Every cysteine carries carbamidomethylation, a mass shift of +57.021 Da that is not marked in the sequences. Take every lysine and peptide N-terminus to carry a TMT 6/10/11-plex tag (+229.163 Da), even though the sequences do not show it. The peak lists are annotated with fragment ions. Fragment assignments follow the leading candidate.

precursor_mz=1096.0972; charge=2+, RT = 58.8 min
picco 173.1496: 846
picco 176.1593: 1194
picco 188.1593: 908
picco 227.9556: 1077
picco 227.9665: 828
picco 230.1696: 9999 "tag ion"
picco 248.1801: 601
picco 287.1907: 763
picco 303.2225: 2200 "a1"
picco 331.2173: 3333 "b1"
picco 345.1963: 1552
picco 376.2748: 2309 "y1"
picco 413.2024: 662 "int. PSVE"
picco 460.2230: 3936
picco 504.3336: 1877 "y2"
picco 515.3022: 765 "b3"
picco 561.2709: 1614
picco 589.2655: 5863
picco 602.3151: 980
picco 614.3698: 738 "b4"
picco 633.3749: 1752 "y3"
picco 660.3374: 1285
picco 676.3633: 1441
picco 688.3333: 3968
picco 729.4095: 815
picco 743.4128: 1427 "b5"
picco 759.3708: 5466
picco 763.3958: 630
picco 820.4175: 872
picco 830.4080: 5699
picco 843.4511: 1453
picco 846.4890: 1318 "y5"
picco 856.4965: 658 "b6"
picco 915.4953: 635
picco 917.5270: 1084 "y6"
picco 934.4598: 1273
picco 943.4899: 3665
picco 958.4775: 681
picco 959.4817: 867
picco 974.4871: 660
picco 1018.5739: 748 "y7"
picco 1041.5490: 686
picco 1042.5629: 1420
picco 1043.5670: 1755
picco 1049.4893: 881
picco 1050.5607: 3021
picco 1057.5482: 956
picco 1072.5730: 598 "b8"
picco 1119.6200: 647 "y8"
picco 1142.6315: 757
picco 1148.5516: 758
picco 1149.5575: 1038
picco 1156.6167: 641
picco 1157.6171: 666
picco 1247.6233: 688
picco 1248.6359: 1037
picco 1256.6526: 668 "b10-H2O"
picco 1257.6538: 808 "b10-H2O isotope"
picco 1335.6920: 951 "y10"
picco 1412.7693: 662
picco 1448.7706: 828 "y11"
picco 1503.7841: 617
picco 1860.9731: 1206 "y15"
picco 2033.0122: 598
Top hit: TPSVELSETTANVEQK
Chance of being right: 99%
Elemental formula: C88[13C]8H161N21[15N]2O34
Mass error: +0.6 ppm
Intensity explained: 34%
Backbone bonds with an ion: 12 of 15
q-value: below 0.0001
Neutral mass: 2190.180 Da

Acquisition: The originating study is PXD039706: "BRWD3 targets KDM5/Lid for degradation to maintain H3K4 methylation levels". This one is from Drosophila melanogaster. Sample details: material: embryos; time: 18-24 h after egg laying; extract: anti-HA immunoprecipitation; mixed conditions: BRWD3-HA IP and Oregon-R control IP, 3 replicates each. Protein cleavage by trypsin. Instrument used: Orbitrap Fusion. Fragmentation used: HCD.